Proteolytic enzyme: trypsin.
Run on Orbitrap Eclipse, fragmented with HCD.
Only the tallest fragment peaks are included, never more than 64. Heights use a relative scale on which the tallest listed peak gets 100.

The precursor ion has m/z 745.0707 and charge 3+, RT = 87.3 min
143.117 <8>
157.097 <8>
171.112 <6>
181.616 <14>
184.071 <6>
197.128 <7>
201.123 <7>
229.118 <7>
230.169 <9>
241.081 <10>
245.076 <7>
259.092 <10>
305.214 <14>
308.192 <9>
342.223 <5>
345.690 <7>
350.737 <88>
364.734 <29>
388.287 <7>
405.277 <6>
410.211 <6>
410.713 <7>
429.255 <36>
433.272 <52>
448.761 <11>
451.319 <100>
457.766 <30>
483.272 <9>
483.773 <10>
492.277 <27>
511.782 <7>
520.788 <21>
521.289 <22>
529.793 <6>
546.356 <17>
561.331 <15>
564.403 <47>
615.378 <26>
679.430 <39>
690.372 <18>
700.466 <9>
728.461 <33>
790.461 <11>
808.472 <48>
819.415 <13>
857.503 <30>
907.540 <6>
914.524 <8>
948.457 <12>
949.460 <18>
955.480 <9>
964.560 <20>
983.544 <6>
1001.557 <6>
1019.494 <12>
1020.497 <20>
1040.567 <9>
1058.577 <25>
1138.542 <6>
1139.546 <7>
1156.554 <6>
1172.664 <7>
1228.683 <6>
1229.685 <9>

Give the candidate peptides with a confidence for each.
- [+304.2071]-QLS[+79.9663]LEGSGLGVEDLK[+304.2071], 99%

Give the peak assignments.
451.319 = y1, 564.403 = y2, 679.430 = y3, 808.472 = y4, 907.540 = y5, 964.560 = y6, 433.272 = b1, 546.356 = b2, 955.480 = b5, 1156.554 = b8, 790.461 = y4-H2O, 615.378 = b3-H3PO4, 728.461 = b4-H3PO4, 857.503 = b5-H3PO4, 914.524 = b6-H3PO4, 1001.557 = b7-H3PO4, 1058.577 = b8-H3PO4, 1138.542 = b8-H2O, 1228.683 = b10-H3PO4, 405.277 = a1, 143.117 = internal GL-CO, 157.097 = internal GV, 171.112 = internal GL, 201.123 = internal VE-CO, 229.118 = internal VE, 245.076 = internal ED, 305.214 = tag ion, 1139.546 = b8-H2O isotope, 1229.685 = b10-H3PO4 isotope

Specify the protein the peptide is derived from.
Synergin gamma (SYNRG, Q9UMZ2), residues 750 to 764.

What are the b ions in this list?
b1, b2, b5 and b8.

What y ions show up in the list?
y1, y2, y3, y4, y5 and y6.